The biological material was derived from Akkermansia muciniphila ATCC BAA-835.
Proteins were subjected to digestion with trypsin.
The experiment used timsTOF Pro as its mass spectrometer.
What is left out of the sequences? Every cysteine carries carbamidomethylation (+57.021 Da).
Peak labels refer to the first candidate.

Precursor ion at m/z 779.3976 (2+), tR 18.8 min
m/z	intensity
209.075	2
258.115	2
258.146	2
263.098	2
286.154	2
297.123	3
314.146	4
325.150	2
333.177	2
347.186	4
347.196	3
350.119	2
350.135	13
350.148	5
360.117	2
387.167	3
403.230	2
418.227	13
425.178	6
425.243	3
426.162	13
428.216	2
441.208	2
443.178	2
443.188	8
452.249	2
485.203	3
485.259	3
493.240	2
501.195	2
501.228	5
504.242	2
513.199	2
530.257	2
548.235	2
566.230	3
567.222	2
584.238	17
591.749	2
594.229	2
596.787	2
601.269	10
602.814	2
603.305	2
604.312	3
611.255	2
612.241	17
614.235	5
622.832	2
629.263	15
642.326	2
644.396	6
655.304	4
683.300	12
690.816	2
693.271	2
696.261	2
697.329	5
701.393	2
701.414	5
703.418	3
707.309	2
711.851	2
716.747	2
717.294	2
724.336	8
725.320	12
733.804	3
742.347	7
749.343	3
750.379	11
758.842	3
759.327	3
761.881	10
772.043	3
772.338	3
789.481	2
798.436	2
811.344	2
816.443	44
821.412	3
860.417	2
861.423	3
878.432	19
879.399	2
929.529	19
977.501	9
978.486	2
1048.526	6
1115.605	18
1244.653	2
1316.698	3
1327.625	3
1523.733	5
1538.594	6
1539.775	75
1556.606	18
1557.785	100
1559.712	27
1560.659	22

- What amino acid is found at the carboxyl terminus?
  K (lysine).

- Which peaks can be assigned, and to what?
  258.146 y2-H2O, 286.154 a3, 297.123 b3-NH3, 314.146 b3, 347.196 y3, 387.167 internal-AEW, 418.227 y4, 425.178 b4-H2O, 426.162 b4-NH3, 443.188 b4, 601.269 a5, 611.255 b5-H2O, 612.241 b5-NH3, 622.832 y11++, 629.263 b5, 644.396 y6, 701.414 y7, 724.336 b6-H2O, 725.320 b6-NH3, 742.347 b6, 798.436 y8-H2O, 816.443 y8, 929.529 y9, 1115.605 y10, 1244.653 y11, 1557.785 precursor

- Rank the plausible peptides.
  {"QNAEWIN[+0.9840]GLIAAEK": "confident, 99%"}

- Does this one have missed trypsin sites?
  None were missed.

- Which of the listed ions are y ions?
  y3, y4, y6, y7, y8, y9, y10 and y11.